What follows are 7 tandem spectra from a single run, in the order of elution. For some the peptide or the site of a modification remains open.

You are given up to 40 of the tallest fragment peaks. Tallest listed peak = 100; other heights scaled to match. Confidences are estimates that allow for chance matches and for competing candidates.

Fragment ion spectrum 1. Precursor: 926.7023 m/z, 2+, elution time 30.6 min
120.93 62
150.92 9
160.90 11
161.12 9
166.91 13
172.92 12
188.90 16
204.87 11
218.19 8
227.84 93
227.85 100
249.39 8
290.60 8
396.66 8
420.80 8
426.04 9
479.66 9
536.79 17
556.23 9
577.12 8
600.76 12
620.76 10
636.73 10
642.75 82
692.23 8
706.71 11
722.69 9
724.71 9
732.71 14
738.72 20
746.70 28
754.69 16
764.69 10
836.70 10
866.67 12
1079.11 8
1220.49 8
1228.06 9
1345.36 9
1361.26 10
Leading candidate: unidentified

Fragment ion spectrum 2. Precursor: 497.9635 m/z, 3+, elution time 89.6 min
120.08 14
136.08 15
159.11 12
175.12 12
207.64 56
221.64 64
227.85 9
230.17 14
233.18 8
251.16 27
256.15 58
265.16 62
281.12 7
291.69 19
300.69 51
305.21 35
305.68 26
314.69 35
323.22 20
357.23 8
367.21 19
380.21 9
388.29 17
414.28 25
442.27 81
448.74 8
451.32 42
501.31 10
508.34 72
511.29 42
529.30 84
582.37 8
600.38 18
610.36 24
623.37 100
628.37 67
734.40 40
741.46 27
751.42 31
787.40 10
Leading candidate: no confident match

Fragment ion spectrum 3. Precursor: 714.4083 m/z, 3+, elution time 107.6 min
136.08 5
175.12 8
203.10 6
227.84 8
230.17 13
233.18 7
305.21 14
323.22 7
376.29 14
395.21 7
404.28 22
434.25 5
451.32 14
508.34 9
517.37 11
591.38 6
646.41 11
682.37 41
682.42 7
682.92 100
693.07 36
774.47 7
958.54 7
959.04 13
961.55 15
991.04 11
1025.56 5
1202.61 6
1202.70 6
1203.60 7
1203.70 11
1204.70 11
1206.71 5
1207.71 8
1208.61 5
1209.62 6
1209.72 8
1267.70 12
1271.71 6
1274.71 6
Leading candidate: [TMTpro]-EM[Oxidation]SVQEAYK[TMTpro]K[TMTpro] - speculative
Annotated peaks:
136.08 5 imm Y
175.12 8 ?
203.10 6 ?
227.84 8 ?
230.17 13 ?
233.18 7 ?
305.21 14 whole tag
323.22 7 ?
376.29 14 ?
395.21 7 ?
404.28 22 ?
434.25 5 b1
451.32 14 y1
508.34 9 ?
517.37 11 ?
591.38 6 ?
646.41 11 ?
682.37 41 ?
682.42 7 ?
682.92 100 ?
693.07 36 prec-CH4SO+++
774.47 7 ?
958.54 7 ?
959.04 13 ?
961.55 15 ?
991.04 11 ?
1025.56 5 ?
1202.61 6 ?
1202.70 6 ?
1203.60 7 ?
1203.70 11 ?
1204.70 11 ?
1206.71 5 ?
1207.71 8 ?
1208.61 5 ?
1209.62 6 ?
1209.72 8 ?
1267.70 12 ?
1271.71 6 ?
1274.71 6 ?

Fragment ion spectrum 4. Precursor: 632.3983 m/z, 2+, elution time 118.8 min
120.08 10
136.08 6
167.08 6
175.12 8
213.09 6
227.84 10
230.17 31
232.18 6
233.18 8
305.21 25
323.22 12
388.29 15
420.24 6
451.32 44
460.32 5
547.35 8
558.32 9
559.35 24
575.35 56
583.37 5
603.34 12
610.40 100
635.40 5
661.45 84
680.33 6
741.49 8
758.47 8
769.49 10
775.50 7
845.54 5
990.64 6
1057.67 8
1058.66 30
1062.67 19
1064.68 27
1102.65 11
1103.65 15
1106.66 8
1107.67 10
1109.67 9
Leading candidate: [TMTpro]-GGPSPLK[TMTpro] - speculative
Annotated peaks:
120.08 10 ?
136.08 6 ?
167.08 6 ?
175.12 8 ?
213.09 6 ?
227.84 10 ?
230.17 31 ?
232.18 6 ?
233.18 8 ?
305.21 25 whole tag
323.22 12 ?
388.29 15 ?
420.24 6 ?
451.32 44 y1
460.32 5 ?
547.35 8 ?
558.32 9 ?
559.35 24 ?
575.35 56 a4
583.37 5 ?
603.34 12 b4
610.40 100 ?
635.40 5 ?
661.45 84 y3
680.33 6 ?
741.49 8 ?
758.47 8 ?
769.49 10 ?
775.50 7 ?
845.54 5 y5
990.64 6 ?
1057.67 8 ?
1058.66 30 ?
1062.67 19 ?
1064.68 27 ?
1102.65 11 ?
1103.65 15 ?
1106.66 8 ?
1107.67 10 ?
1109.67 9 ?

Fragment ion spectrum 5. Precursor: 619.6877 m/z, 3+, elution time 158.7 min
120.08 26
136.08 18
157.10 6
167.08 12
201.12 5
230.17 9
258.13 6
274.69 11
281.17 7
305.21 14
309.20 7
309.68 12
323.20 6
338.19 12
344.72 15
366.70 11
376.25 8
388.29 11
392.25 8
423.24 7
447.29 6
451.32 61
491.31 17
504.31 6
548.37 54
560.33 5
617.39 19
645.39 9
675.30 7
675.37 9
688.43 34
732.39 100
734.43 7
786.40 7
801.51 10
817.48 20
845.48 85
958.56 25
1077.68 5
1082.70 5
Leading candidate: no confident match

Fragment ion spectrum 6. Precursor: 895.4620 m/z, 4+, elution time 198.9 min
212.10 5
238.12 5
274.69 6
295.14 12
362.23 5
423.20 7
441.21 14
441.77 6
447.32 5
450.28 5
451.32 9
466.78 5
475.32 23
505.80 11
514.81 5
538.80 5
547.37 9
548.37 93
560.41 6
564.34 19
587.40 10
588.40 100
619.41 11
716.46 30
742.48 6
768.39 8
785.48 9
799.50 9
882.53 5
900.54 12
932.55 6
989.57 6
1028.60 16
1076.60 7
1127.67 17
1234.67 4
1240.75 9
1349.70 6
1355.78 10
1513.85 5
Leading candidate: [TMTpro]-VGAGFRPM[Oxidation]LPS[Phospho]QGAPQRPLSTFS[Phospho]PAPK[TMTpro] - tentative; or [TMTpro]-VGAGFRPM[Oxidation]LPSQGAPQRPLS[Phospho]TFS[Phospho]PAPK[TMTpro] - speculative; or [TMTpro]-VGAGFRPM[Oxidation]LPSQGAPQRPLST[Phospho]FS[Phospho]PAPK[TMTpro] - speculative
Annotated peaks, assuming the first:
212.10 5 ?
238.12 5 ?
274.69 6 y2++
295.14 12 ?
362.23 5 ?
423.20 7 ?
441.21 14 ?
441.77 6 ?
447.32 5 ?
450.28 5 ?
451.32 9 y1
466.78 5 y6-H3PO4++
475.32 23 ?
505.80 11 ?
514.81 5 ?
538.80 5 ?
547.37 9 ?
548.37 93 y2
560.41 6 ?
564.34 19 ?
587.40 10 ?
588.40 100 ?
619.41 11 y3
716.46 30 y4
742.48 6 ?
768.39 8 ?
785.48 9 y5-H3PO4
799.50 9 ?
882.53 5 ?
900.54 12 ?
932.55 6 y6-H3PO4
989.57 6 ?
1028.60 16 ?
1076.60 7 ?
1127.67 17 ?
1234.67 4 ?
1240.75 9 ?
1349.70 6 ?
1355.78 10 ?
1513.85 5 ?

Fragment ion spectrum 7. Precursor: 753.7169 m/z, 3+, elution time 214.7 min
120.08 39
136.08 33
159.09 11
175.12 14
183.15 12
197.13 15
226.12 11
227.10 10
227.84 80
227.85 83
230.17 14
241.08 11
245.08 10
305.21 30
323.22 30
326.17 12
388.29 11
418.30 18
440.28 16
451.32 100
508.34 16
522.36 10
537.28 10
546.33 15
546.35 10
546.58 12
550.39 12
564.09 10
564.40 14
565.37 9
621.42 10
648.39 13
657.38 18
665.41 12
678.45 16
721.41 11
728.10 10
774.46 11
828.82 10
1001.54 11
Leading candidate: unknown

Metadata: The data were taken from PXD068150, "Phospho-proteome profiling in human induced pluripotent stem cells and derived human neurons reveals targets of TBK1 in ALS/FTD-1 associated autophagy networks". organism=Homo sapiens. The sample: method: TMTpro 18-plex, Orbitrap HCD MS2. For digestion, trypsin was used. Fragmented by HCD.